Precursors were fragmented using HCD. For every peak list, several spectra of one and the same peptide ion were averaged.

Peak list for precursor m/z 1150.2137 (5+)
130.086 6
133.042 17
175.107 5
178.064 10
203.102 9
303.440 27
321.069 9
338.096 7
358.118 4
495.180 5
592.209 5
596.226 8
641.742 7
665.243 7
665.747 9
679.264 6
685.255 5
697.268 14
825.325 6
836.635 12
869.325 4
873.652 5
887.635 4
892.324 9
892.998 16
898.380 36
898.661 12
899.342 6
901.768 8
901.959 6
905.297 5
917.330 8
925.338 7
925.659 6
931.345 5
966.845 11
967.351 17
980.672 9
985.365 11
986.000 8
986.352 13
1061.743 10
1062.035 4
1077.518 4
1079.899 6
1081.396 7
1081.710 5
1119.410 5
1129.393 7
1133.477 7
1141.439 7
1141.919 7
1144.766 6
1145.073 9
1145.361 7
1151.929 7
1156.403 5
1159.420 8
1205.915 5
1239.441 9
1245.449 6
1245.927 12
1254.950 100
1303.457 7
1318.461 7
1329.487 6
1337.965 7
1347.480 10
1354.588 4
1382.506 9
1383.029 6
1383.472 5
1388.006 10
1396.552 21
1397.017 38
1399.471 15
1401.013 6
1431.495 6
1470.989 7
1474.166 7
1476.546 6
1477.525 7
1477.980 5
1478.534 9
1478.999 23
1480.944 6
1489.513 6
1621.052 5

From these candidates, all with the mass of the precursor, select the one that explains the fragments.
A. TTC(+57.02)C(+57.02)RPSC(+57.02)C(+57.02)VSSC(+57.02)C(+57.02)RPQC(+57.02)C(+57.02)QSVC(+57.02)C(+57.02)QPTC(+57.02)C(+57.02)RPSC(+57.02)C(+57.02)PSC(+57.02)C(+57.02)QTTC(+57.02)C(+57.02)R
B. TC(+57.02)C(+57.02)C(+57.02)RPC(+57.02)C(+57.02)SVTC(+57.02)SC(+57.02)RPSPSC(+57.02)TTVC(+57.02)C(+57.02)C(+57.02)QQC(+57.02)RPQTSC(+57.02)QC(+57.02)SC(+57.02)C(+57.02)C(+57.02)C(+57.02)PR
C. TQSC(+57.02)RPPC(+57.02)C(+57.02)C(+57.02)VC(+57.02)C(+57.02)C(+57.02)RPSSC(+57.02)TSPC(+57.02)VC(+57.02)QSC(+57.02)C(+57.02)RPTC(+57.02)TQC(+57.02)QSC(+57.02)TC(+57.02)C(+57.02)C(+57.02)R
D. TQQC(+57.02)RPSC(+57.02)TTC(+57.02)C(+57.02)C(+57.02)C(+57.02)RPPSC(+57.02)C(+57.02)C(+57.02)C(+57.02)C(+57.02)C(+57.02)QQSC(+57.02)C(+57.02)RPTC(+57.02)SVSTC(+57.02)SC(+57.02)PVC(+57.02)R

The answer is A, TTC(+57.02)C(+57.02)RPSC(+57.02)C(+57.02)VSSC(+57.02)C(+57.02)RPQC(+57.02)C(+57.02)QSVC(+57.02)C(+57.02)QPTC(+57.02)C(+57.02)RPSC(+57.02)C(+57.02)PSC(+57.02)C(+57.02)QTTC(+57.02)C(+57.02)R. The number of matched b and y ions is 28 for A, 2 for B, 3 for C and 2 for D.

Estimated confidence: 0.99
Interpreted peaks: y3+ 495.180 | y4+ 596.226 | y5+ 697.268 | y6+ 825.325 | y7+ 985.365 | y8+ 1145.361 | y10+ 1329.487 | y10++ 665.243 | y11+ 1489.513 | y14++ 917.330 | y18++ 1205.915 | y19+++ 836.635 | y20++ 1318.461 | y22++ 1478.534 | y22+++ 986.000 | b2+ 203.102 | b5+ 679.264 | b9++ 592.209 | b10++ 641.742 | b11++ 685.255 | b15++ 966.845 | b18++ 1159.420 | b19++ 1239.441 | b20++ 1303.457 | b20+++ 869.325 | b22++ 1396.552 | b22+++ 931.345 | b23++ 1476.546 | y7-H2O+ 967.351 | y15-H2O++ 986.352 | y19-H2O++ 1245.449 | y19-NH3++ 1245.927 | b21-H2O++ 1337.965 | b22-NH3++ 1388.006 | a2+ 175.107 | Imm-C(cam) 133.042 | y10++ isotope 665.747